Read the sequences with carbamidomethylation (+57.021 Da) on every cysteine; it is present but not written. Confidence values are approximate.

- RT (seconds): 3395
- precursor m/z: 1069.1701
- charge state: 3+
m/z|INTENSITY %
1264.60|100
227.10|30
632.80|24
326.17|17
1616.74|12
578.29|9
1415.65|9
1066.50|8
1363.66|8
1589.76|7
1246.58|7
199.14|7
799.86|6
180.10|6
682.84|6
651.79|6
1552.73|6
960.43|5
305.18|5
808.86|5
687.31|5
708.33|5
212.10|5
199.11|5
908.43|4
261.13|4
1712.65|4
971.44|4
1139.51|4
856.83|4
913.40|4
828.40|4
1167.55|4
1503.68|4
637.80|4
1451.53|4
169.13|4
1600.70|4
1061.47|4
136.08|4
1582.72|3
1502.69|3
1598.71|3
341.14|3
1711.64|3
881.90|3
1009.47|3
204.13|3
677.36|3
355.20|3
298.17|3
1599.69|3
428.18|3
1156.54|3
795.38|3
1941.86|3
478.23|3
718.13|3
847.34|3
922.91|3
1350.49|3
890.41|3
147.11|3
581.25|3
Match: IM[+15.9949]EDANVHVNYLSNPEVPTGTCAVCITGK
Assignment confidence: confident, 99%
Modified residues: oxidation on M2
Molecular formula: C135H217N37O47S3
Share of listed intensity explained: 80%
Source protein: Adenosine kinase (LOC116298541, A0A6P8IBL1)
Order not shown by the fragments: I1-M2, E3-N10, P15-E16, C22-A23, C25-I26
Peak annotations: 136.08 is imm(Y); 147.11 is y1; 199.11 is PT internal; 204.13 is y2; 212.10 is NP internal; 227.10 is PE internal; 261.13 is b2; 298.17 is VPT internal; 305.18 is y3; 326.17 is b3-CH4SO; 341.14 is NPE internal; 355.20 is VPTG internal; 428.18 is SNPE internal; 478.23 is NYLS internal; 578.29 is y5; 632.80 is y12^2; 651.79 is b11^2; 677.36 is y6; 708.33 is b12^2; 795.38 is y15^2; 799.86 is b14-H2O^2; 808.86 is b14^2; 890.41 is y8-H2O; 908.43 is y8; 913.40 is b16-NH3^2; 971.44 is b17^2; 1009.47 is y9; 1066.50 is y10; 1139.51 is b10; 1167.55 is y11; 1246.58 is y12-H2O; 1264.60 is y12; 1363.66 is y13; 1415.65 is b12; 1502.69 is b13; 1552.73 is b14-CH4SO; 1589.76 is y15; 1598.71 is b14-H2O; 1599.69 is b14-NH3; 1600.70 is b14-NH3 M+1; 1616.74 is b14; 1941.86 is b17

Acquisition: Sample organism: Actinia fragacea. Conditions of this sample: material: nematocysts; extract: SDT buffer protein extract, trypsin digest. Digestion: trypsin. Tandem mass spectra were obtained on Q Exactive HF.